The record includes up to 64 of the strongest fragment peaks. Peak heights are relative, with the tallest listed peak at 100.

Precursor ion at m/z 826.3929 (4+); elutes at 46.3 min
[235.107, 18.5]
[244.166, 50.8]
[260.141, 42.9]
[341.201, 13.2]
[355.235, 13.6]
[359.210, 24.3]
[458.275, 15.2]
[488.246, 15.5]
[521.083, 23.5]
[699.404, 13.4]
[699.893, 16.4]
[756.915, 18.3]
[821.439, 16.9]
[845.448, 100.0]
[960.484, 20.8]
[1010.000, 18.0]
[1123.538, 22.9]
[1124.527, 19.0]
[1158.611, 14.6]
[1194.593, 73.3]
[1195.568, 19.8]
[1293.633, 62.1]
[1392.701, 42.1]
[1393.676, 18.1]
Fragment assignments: y2 +PK = 244.166, y13^2 = 699.404, y14^2 +D = 756.915, y15^2 +E = 821.439, y18^2 +DDF = 1010.000, b2 +AY = 235.107, y3-17 = 355.235
Rank 1: AYTPPPAVQDDEDDFEDSLDARPMAIAKPK [toss-up]
Neutral mass: 3301.542 Da

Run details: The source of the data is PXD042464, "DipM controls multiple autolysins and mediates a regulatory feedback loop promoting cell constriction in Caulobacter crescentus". Biological source: Caulobacter vibrioides. Conditions of this sample: strain: NA1000 derivative; material: cells; extract: anti-FLAG co-immunoprecipitation after formaldehyde crosslinking. Protein cleavage by trypsin. The fragmentation method was HCD, and the measurements were made on Q Exactive Plus.